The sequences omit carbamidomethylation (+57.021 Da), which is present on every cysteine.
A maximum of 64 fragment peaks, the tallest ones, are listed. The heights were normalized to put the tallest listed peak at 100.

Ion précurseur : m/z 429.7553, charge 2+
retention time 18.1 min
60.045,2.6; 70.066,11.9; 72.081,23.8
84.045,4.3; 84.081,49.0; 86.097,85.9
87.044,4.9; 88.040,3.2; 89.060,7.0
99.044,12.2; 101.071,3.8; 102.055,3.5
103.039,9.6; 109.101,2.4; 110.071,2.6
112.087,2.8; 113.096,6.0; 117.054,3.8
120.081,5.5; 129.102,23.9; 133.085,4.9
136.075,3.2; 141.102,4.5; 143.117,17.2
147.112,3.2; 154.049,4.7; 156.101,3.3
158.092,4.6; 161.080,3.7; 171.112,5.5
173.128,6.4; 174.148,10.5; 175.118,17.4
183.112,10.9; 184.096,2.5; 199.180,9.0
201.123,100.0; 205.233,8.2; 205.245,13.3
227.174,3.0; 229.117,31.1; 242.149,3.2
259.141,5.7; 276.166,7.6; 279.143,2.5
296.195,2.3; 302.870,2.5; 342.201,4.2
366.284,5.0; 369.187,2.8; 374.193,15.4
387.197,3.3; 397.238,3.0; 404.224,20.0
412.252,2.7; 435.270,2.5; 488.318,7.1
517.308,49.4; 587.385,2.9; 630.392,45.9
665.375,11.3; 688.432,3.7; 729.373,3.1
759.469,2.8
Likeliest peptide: DLLLQTR
Reliability: fairly confident, 95%
Modified residues: none; Formula: C37H67N11O12; Monoisotopic mass: 857.4971 Da; Error: -1.2 ppm; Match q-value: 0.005; From protein: Ryanodine receptor 2 (Ryr2, E9Q401); Order not shown by the fragments: D1-L2
Fragment annotation:
60.045,2.6 = none; 70.066,11.9 = none; 72.081,23.8 = none
84.045,4.3 = immonium Q-NH3; 84.081,49.0 = none; 86.097,85.9 = immonium L/I
87.044,4.9 = none; 88.040,3.2 = a1; 89.060,7.0 = none
99.044,12.2 = none; 101.071,3.8 = immonium Q; 102.055,3.5 = none
103.039,9.6 = none; 109.101,2.4 = none; 110.071,2.6 = none
112.087,2.8 = immonium R-NH3; 113.096,6.0 = none; 117.054,3.8 = none
120.081,5.5 = none; 129.102,23.9 = none; 133.085,4.9 = none
136.075,3.2 = none; 141.102,4.5 = none; 143.117,17.2 = none
147.112,3.2 = none; 154.049,4.7 = none; 156.101,3.3 = none
158.092,4.6 = y1-NH3; 161.080,3.7 = none; 171.112,5.5 = none
173.128,6.4 = none; 174.148,10.5 = none; 175.118,17.4 = y1
183.112,10.9 = none; 184.096,2.5 = none; 199.180,9.0 = internal LL-CO
201.123,100.0 = a2; 205.233,8.2 = none; 205.245,13.3 = none
227.174,3.0 = internal LL; 229.117,31.1 = b2; 242.149,3.2 = internal LQ
259.141,5.7 = y2-NH3; 276.166,7.6 = y2; 279.143,2.5 = none
296.195,2.3 = none; 302.870,2.5 = none; 342.201,4.2 = b3
366.284,5.0 = none; 369.187,2.8 = none; 374.193,15.4 = none
387.197,3.3 = y3-NH3; 397.238,3.0 = none; 404.224,20.0 = y3
412.252,2.7 = none; 435.270,2.5 = none; 488.318,7.1 = none
517.308,49.4 = y4; 587.385,2.9 = none; 630.392,45.9 = y5
665.375,11.3 = none; 688.432,3.7 = none; 729.373,3.1 = none
759.469,2.8 = none

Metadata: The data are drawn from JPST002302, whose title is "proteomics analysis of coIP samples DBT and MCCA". Species: Mus musculus. Proteins were subjected to digestion with trypsin. Fragment spectra were generated by HCD and measured on Q Exactive.